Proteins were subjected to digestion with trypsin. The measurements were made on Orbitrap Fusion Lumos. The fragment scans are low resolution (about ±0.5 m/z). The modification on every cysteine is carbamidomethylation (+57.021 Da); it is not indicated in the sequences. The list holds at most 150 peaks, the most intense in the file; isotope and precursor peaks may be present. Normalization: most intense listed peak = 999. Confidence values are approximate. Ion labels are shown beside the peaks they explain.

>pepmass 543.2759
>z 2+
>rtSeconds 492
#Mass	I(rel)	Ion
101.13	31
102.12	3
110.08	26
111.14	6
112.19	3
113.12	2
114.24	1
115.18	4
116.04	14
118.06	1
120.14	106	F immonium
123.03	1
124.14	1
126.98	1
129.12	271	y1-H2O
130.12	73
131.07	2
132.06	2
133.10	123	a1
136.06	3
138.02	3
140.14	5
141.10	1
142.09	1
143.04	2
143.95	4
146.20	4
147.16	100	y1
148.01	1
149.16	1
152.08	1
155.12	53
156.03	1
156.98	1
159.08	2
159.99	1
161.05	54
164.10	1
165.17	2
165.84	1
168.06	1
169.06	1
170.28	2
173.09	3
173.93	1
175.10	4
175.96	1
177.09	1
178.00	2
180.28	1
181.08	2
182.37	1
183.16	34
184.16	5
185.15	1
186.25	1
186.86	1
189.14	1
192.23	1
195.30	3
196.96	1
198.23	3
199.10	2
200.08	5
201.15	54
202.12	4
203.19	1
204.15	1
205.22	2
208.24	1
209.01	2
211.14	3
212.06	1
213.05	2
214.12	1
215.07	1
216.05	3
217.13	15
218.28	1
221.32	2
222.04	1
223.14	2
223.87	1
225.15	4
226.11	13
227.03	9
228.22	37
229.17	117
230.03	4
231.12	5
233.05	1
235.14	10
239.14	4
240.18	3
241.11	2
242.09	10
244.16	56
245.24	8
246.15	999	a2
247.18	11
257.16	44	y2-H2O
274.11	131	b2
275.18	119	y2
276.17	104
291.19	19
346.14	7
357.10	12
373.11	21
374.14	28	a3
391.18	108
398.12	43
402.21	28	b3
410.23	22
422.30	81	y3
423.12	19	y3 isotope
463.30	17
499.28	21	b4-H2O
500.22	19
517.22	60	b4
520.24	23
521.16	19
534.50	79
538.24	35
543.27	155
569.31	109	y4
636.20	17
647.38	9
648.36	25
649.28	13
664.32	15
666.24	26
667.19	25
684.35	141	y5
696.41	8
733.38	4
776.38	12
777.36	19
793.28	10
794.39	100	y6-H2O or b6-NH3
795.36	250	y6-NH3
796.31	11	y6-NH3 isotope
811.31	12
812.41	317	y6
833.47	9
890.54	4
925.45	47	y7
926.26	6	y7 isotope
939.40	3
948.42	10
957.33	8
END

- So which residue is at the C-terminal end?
  The residue is lysine (K).

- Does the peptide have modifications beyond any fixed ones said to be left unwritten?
  Nope.

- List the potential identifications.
  CIQDFFKK
Conf.: 0.99
Close rivals: none close

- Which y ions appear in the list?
  y1, y2, y3, y4, y5, y6 and y7.

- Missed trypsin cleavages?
  Cleavage did not occur after K7; the total is 1.

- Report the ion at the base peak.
  Peak m/z 246.15 -> a2: the first 2 residues (CI), charge 1+, minus CO.